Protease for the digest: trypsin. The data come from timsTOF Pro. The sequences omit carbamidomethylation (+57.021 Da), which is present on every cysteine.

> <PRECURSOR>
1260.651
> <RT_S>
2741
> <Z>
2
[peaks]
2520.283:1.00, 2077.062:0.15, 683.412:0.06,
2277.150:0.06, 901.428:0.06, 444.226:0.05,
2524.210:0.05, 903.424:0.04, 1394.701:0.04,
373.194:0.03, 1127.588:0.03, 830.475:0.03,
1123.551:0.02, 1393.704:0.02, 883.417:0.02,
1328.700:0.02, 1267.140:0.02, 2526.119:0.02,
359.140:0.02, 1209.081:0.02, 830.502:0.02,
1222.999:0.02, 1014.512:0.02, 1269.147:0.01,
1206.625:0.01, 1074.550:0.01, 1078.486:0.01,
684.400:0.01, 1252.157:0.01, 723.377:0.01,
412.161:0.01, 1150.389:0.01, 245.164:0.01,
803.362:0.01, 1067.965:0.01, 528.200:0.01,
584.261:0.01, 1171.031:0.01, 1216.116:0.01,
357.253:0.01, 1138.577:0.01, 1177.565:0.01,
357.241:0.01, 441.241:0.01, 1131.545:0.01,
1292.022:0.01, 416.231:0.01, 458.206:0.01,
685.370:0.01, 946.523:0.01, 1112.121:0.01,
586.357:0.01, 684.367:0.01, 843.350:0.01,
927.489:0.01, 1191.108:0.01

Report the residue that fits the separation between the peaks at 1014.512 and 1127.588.
It works out to 113.076, which fits leucine or isoleucine (L/I) (residue mass 113.084).

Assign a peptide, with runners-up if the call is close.
IMQAPCTVIIGYDLDFPQTLPK, 99%

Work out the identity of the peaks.
y3 = 357.253, y5 = 586.357, y6 = 683.412, y7 = 830.475, y12 = 1393.704, y18 = 2077.062, y19^2+ = 1074.550, y20^2+ = 1138.577, b3 = 373.194, b4 = 444.226, b8 = 901.428, b9 = 1014.512, b10 = 1127.588, b20 = 2277.150, y8-H2O = 927.489, b8-H2O = 883.417, a4 = 416.231, precursor-NH3^2+ = 1252.157, precursor = 2520.283, internal PCT = 359.140, internal PCTV = 458.206

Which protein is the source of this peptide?
Putative NADH dehydrogenase/NAD(P)H nitroreductase CCNA_00059 (CCNA_00059, B8GXF0), residues 77 to 98.